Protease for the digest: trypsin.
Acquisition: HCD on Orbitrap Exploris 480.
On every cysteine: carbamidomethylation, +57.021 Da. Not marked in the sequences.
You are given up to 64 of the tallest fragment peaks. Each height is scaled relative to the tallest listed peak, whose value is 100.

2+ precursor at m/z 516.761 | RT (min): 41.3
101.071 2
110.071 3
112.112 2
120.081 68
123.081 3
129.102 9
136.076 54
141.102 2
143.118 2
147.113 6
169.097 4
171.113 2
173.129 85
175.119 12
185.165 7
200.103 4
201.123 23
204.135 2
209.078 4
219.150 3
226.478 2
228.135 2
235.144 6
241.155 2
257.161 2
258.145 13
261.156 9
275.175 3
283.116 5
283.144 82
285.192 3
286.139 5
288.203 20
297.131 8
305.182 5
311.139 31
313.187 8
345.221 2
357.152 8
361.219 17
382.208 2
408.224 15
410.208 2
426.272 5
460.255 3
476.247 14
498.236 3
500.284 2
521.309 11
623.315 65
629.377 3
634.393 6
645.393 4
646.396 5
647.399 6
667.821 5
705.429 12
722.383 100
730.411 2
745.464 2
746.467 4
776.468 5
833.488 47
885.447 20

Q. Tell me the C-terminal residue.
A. R (arginine).

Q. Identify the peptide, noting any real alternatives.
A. FYVFDSVR
How sure: 0.99

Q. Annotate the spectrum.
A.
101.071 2 unknown
110.071 3 unknown
112.112 2 unknown
120.081 68 imm F
123.081 3 unknown
129.102 9 unknown
136.076 54 imm Y
141.102 2 unknown
143.118 2 unknown
147.113 6 unknown
169.097 4 unknown
171.113 2 unknown
173.129 85 unknown
175.119 12 y1
185.165 7 unknown
200.103 4 unknown
201.123 23 unknown
204.135 2 unknown
209.078 4 unknown
219.150 3 unknown
226.478 2 unknown
228.135 2 unknown
235.144 6 unknown
241.155 2 unknown
257.161 2 y2-NH3
258.145 13 unknown
261.156 9 unknown
275.175 3 unknown
283.116 5 unknown
283.144 82 a2
285.192 3 unknown
286.139 5 unknown
288.203 20 unknown
297.131 8 unknown
305.182 5 unknown
311.139 31 b2
313.187 8 unknown
345.221 2 unknown
357.152 8 unknown
361.219 17 y3
382.208 2 a3
408.224 15 unknown
410.208 2 b3
426.272 5 unknown
460.255 3 unknown
476.247 14 y4
498.236 3 unknown
500.284 2 unknown
521.309 11 unknown
623.315 65 y5
629.377 3 unknown
634.393 6 unknown
645.393 4 unknown
646.396 5 unknown
647.399 6 unknown
667.821 5 unknown
705.429 12 unknown
722.383 100 y6
730.411 2 unknown
745.464 2 unknown
746.467 4 unknown
776.468 5 unknown
833.488 47 unknown
885.447 20 y7

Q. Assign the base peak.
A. That's y6 at m/z 722.383, in other words the last 6 residues (VFDSVR), charge 1+.

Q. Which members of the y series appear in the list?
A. y1, y3, y4, y5, y6 and y7.